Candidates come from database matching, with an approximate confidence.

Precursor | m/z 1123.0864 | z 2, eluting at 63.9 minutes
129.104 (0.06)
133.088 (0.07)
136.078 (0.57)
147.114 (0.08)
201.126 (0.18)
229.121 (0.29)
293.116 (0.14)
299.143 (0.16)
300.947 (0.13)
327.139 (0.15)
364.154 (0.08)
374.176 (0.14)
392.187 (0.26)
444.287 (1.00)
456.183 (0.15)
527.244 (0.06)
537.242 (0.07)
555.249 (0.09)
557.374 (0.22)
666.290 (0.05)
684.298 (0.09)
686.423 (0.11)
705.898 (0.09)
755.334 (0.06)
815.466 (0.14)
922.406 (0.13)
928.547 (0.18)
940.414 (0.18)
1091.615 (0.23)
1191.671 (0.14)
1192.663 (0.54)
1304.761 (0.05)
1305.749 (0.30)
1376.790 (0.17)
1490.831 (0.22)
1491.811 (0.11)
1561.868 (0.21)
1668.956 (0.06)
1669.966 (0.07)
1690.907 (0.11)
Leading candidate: EVYYEANAITYLQ[+0.9840]ELPSIK
Match confidence: 0.99
Next best: n/a
PTMs: deamidation on Q13; Mass error: +16.9 ppm; Matched intensity: 89%; Backbone bonds with an ion: 15 of 18; From protein: Aldehyde-alcohol dehydrogenase (adhE, A0AB35G039); Taxon: Leuconostoc gelidum; Measured neutral mass: 2244.158 Da
Fragment annotation:
y1-H2O+ 129.104
imm. Y 136.078
y1+ 147.114
a2+ 201.126
b2+ 229.121
internal-YE 293.116
internal-YY-CO 299.143
internal-YY 327.139
internal-YEA 364.154
b3-H2O+ 374.176
b3+ 392.187
y4+ 444.287
internal-YYE 456.183
b4-H2O+ 537.242
b4+ 555.249
y5+ 557.374
b5-H2O+ 666.290
b5+ 684.298
y6+ 686.423
b6+ 755.334
y7+ 815.466
b8-H2O+ 922.406
y8+ 928.547
b8+ 940.414
y9+ 1091.615
y10+ 1192.663
y11+ 1305.749
y12+ 1376.790
y13+ 1490.831
y14+ 1561.868
y15+ 1690.907

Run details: Experimental condition: material: bacterial cells; medium: meat simulation medium; time: exponential growth phase. Cleavage enzyme: trypsin. Measured on Q Exactive HF-X (HCD).